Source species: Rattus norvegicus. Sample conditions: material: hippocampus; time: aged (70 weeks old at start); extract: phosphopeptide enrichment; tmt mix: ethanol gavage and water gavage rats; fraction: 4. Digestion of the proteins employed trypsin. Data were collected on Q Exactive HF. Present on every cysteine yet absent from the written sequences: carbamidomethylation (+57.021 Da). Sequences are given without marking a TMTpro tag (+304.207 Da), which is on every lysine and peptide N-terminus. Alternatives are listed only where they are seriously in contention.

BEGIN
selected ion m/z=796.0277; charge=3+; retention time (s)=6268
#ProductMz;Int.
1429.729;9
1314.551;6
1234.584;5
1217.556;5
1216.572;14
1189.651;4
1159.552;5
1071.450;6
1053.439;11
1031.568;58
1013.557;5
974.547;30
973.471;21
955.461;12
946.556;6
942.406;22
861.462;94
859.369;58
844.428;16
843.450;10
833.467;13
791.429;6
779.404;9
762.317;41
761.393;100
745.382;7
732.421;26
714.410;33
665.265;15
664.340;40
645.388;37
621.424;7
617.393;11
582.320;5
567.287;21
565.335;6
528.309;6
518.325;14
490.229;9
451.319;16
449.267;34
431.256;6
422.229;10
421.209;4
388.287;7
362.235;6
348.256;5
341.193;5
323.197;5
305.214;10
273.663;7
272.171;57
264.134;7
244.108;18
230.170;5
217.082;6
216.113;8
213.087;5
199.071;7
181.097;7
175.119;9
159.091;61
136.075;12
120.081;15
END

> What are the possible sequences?
GSPVSEIGWET(ph)PPPES(ph)PR
Match confidence: 0.99

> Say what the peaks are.
159.091,immonium W
175.119,y1
199.071,internal SE-H2O
216.113,internal GW-CO
217.082,internal SE
244.108,internal GW
272.171,y2
305.214,intact tag
341.193,y3-H3PO4
362.235,b1
421.209,internal PPPE
431.256,b2-H2O
449.267,b2
518.325,a3
528.309,b3-H2O
567.287,y5-H3PO4
617.393,a4
645.388,b4
664.340,y6-H3PO4
665.265,y5
714.410,b5-H2O
732.421,b5
761.393,y7-H3PO4
762.317,y6
833.467,a6
843.450,b6-H2O
859.369,y7
861.462,b6
942.406,y8-H3PO4
946.556,a7
974.547,b7
1013.557,b8-H2O
1031.568,b8
1071.450,y9-H3PO4
1314.551,y11-H3PO4
1429.729,b11-H3PO4

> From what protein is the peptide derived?
Beta-1-syntrophin (Sntb1, A6HRH8), residues 205 to 222.

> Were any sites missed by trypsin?
Missed cleavages: none.

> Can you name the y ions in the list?
y1, y2, y5, y6 and y7.